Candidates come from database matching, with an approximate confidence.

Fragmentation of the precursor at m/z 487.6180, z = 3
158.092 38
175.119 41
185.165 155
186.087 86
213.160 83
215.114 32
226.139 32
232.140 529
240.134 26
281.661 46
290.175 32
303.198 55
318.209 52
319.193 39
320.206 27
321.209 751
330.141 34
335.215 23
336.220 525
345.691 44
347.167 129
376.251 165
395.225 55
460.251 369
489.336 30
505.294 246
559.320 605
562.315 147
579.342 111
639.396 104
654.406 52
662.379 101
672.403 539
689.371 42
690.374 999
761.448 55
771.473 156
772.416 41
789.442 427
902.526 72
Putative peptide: [+304.2071]-AEGQVLVLDGR
ID confidence: 99%
Error: +0.2 ppm | Backbone bonds with an ion: 10 of 10 | Source protein: Large ribosomal subunit protein uL13 (Rpl13a, P19253) | Position in protein: 2-12
Identified fragments: y1-NH3 at 158.092, y1 at 175.119, int. VL-CO at 185.165, int. GQ at 186.087, int. VL at 213.160, y2-NH3 at 215.114, y2 at 232.140, y3-NH3 at 330.141, y3 at 347.167, b1 at 376.251, y4 at 460.251, b2 at 505.294, y5 at 559.320, b3 at 562.315, a4 at 662.379, y6 at 672.403, b4 at 690.374, a5 at 761.448, y7 at 771.473, b5-NH3 at 772.416, b5 at 789.442, b6 at 902.526

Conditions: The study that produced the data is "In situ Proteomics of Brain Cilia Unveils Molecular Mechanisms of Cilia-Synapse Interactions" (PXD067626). Organism of origin: Mus musculus. Proteins were cut into peptides with trypsin. Fragmentation by HCD.